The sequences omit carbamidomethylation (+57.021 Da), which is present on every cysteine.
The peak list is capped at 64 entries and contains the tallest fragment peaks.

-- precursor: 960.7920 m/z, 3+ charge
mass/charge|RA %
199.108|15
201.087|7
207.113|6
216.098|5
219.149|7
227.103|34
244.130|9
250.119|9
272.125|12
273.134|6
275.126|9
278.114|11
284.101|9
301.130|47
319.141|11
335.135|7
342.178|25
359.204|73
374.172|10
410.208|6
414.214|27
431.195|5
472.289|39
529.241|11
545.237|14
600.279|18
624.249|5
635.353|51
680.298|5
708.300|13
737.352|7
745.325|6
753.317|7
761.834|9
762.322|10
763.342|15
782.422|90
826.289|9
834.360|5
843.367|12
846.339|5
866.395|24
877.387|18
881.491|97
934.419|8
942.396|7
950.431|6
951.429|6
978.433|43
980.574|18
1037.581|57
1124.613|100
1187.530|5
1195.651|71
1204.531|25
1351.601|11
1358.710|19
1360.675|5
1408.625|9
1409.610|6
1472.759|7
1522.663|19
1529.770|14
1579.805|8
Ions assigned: y10 1124.613, y7 881.491, y6 782.422, y3 359.204, y11 1195.651, y9 1037.581, y5 635.353, b2 301.130, b8 978.433, y4 472.289, internal PE 227.103, b3 414.214, y3-NH3 342.178, b10 1204.531, y12 1358.710, b13 1522.663, b7 877.387, b5 600.279, b6 763.342, internal TP 199.108, internal PEFGN 545.237, y14 1529.770, internal PEFGNY 708.300, b14²⁺ 843.367, b4 529.241, internal YN 278.114, internal FGN 319.141, b11 1351.601, internal PEF 374.172, internal SGV 244.130, b12 1408.625, b13²⁺ 761.834, internal YN-CO 250.119, y13 1472.759, b13-NH3²⁺ 753.317, internal GNY 335.135, b17-NH3²⁺ 942.396, a2 273.134, internal VFY 410.208, b14-H2O²⁺ 834.360, internal NT 216.098, internal PEFG 431.195
Suggested sequence: YHLN(deam)AYNTPEFGNYASGVVFYLPSR (99%)
Mods: deamidation on N4
Formula: C135H186N32O39
Theoretical neutral mass: 2879.3555 Da
Precursor mass error: -0.5 ppm
Share of listed intensity explained: 85%

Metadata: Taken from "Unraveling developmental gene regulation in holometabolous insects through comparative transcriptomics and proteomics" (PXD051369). The sample is from Bombyx mori. Sample details: material: whole animal; time: egg, freshly laid (white); stage: egg. The proteins had been digested by trypsin. Acquisition: HCD on Orbitrap Exploris 480.